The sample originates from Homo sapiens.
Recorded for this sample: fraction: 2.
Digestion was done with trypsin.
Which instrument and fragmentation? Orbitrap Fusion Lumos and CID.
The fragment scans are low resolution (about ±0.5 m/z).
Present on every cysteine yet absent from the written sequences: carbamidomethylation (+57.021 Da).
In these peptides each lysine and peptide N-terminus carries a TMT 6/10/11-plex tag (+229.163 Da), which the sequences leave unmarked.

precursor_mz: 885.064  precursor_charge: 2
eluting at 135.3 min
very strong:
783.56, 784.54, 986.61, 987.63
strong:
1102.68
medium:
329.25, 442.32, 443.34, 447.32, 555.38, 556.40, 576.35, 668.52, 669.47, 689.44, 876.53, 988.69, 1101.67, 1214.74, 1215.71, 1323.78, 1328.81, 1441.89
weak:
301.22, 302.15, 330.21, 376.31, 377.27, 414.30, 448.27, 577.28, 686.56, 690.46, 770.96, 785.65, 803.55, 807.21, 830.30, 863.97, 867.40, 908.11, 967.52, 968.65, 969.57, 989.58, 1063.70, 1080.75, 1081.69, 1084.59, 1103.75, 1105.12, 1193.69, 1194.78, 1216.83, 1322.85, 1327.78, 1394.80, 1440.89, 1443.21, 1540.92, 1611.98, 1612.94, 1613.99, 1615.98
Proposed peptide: VILLDPSIIEAK
Match confidence: 99%
Runners-up: n/a
Modifications: only the fixed ones
Chemical formula: C77[13C]8H147N15[15N]2O22
Explained intensity: 46%
Cleavages seen: 9 of 11
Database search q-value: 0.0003
From protein: Sperm-associated antigen 1 (SPAG1, Q07617)
Position in protein: 717-728
Protein's organism: Homo sapiens
Neutral mass: 1768.113 Da
Stretches of unproven order: P6-I8
Matched peaks: y1 = 376.31; y2 = 447.32; y3 = 576.35; y4 = 689.44; y7 = 986.61; y8 = 1101.67; y9 = 1214.74; y10 = 1327.78; y11 = 1440.89; b1 = 329.25; b2 = 442.32; b3 = 555.38; b4 = 668.52; b5 = 783.56; b8 = 1080.75; b10 = 1322.85; y7-H2O = 968.65; a1 = 301.22; a2 = 414.30; y2 isotope = 448.27; y3 isotope = 577.28; y4 isotope = 690.46